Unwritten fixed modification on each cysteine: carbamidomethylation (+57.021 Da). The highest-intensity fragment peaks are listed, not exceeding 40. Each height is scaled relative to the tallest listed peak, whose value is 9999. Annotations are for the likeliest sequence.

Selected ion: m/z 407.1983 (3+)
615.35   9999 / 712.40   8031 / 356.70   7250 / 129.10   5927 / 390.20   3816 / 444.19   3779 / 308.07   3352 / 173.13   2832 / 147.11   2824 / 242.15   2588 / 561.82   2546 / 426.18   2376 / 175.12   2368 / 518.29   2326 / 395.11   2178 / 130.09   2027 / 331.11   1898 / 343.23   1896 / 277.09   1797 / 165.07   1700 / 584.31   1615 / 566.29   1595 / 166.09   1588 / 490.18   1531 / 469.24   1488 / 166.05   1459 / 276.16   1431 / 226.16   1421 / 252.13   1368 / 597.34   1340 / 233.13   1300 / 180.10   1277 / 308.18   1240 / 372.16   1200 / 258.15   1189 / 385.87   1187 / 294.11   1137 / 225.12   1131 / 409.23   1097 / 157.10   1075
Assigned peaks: y1-H2O = 129.10; y1-NH3 = 130.09; y1 = 147.11; internal PK = 226.16; y2-H2O = 258.15; y2 = 276.16; b2 = 308.07; y5²⁺ = 308.18; b3-CH4SO = 331.11; y6²⁺ = 356.70; parent-CH4SO³⁺ = 385.87; y3 = 390.20; b3 = 395.11; b4-CH4SO = 444.19; internal PKNE = 469.24; b4-H2O = 490.18; y4 = 518.29; internal PPKNE = 566.29; y5-H2O = 597.34; y5 = 615.35; y6 = 712.40
Rank 1: M[+15.9949]CSIPPKNEK
Estimated confidence: secure
PTMs: oxidation on M1; Chemical formula: C50H86N14O17S2; Theoretical neutral mass: 1218.5737 Da; Mass error: -0.5 ppm; Explained intensity: 67%; Cleavages seen: 8 of 9; Neutral mass: 1218.573 Da; Order not fixed by the main ion series: M1-C2

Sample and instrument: Species of origin: Homo sapiens. Sample details: clinical group: histologically normal; time: fetal; material: liver; extract: basic reversed-phase peptide fractionation; method: basic reversed-phase fractionation, LTQ Orbitrap Elite; fraction: 12. The sample was digested using trypsin. For these spectra the fragmentation method was HCD.